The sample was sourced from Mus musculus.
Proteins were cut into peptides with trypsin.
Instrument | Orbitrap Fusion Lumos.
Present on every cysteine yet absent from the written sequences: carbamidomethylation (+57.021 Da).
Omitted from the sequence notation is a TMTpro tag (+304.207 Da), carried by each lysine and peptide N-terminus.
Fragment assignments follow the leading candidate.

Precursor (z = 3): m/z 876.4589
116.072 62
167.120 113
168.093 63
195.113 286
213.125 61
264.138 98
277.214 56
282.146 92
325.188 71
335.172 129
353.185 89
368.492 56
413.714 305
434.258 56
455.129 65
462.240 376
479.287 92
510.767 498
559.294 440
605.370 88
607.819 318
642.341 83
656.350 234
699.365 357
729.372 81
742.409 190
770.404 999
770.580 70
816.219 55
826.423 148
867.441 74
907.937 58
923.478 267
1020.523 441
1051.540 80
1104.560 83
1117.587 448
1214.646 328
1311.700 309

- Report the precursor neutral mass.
  Mass (neutral) 2626.355 Da, computed as (m/z − 1.00728) × 3.

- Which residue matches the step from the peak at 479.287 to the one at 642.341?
  Difference 163.054, in line with tyrosine (Y) (residue mass 163.063).

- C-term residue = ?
  R, arginine.

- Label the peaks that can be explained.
  int PP-CO 167.120
int PP 195.113
int PPS-H2O 264.138
int PPS 282.146
int APPS 353.185
y8++ 413.714
y9++ 462.240
b2 479.287
y10++ 510.767
y11++ 559.294
y12++ 607.819
b3 642.341
y13++ 656.350
b4 699.365
y7 729.372
a5 742.409
b5 770.404
y8 826.423
b6 867.441
y9 923.478
y10 1020.523
b8 1051.540
b9-H2O 1104.560
y11 1117.587
y12 1214.646
y13 1311.700

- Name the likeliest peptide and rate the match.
    SSYGAPPSAPPPPPPPPPQGGSQR [confident, 99%]